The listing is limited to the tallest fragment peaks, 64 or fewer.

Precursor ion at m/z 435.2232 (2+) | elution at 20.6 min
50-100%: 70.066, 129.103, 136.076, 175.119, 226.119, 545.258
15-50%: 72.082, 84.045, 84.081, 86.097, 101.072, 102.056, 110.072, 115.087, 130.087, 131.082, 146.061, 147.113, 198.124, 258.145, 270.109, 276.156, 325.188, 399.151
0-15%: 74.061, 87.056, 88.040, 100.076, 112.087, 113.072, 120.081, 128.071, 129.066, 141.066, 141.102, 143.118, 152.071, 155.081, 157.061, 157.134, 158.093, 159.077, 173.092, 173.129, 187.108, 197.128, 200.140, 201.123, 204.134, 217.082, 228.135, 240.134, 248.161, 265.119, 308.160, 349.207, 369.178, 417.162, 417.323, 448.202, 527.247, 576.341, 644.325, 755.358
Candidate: PQVPGDEK
Chance of being right: 0.99
Modifications: none
Molecular formula: C37H60N10O14
Monoisotopic mass: 868.4290 Da
Mass error: +3.2 ppm
Species: Caenorhabditis elegans
Interpreted peaks:
  70.066 P immonium
  72.082 V immonium
  84.045 E-H2O immonium
  84.081 K-NH3 immonium
  88.040 D immonium
  101.072 Q immonium
  102.056 E immonium
  129.103 y(1)-H2O
  130.087 y(1)-NH3
  147.113 y(1)
  155.081 internal PG
  197.128 internal VP
  198.124 a(2)
  200.140 internal QV-CO
  226.119 b(2)
  228.135 internal QV
  258.145 y(2)-H2O
  270.109 internal PGD
  276.156 y(2)
  308.160 b(3)-NH3
  325.188 b(3)
  369.178 internal VPGD
  399.151 internal PGDE
  448.202 y(4)
  527.247 y(5)-H2O
  545.258 y(5)
  644.325 y(6)
  755.358 y(7)-NH3

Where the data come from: Organisms in this study: Caenorhabditis elegans and Homo sapiens. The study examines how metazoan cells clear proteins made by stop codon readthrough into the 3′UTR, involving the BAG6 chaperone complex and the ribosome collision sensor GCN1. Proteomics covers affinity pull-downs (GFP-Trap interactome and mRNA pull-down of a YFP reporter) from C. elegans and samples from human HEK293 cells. Cleaved with trypsin. For these measurements the instrument was Q Exactive HF and fragmentation was done by HCD.